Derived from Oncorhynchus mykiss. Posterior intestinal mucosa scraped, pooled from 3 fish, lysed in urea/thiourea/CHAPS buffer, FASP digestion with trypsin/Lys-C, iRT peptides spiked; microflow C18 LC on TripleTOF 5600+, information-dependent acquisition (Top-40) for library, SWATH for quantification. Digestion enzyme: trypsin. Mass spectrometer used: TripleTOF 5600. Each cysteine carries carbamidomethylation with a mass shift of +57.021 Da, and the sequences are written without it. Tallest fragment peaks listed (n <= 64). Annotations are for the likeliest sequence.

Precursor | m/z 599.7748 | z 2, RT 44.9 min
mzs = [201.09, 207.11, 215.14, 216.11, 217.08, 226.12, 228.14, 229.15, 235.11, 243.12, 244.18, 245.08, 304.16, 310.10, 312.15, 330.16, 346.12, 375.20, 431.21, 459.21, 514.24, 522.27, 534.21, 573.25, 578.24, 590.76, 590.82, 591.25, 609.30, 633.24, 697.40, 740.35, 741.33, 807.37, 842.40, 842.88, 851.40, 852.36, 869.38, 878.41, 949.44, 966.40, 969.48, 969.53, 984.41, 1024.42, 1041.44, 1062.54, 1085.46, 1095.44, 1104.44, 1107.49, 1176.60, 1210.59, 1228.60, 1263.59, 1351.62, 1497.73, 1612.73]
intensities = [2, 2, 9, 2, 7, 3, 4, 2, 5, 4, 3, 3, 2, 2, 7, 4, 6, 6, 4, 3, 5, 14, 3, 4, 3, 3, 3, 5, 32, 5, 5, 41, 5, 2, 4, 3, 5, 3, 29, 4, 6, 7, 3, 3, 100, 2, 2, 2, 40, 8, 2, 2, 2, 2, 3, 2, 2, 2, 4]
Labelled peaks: {"201.09": "AE internal", "207.11": "SF-CO internal", "215.14": "b2", "217.08": "TD internal", "235.11": "SF internal", "304.16": "y2", "312.15": "b3-H2O", "330.16": "b3", "346.12": "TDE internal", "375.20": "y3", "459.21": "b4", "522.27": "y4", "590.76": "prec-H2O++", "591.25": "prec-NH3++", "609.30": "y5", "740.35": "y6", "852.36": "y7-NH3", "869.38": "y7", "966.40": "y8-H2O", "984.41": "y8", "1024.42": "b9", "1085.46": "y9"}
Candidate: LTDEMSFAER (confidence 99%)
PTMs: none
Calculated mass: 1197.5336 Da
Share of listed intensity explained: 74%
Bonds covered: 9 of 9
Observed mass: 1197.535 Da
Order taken from the database: none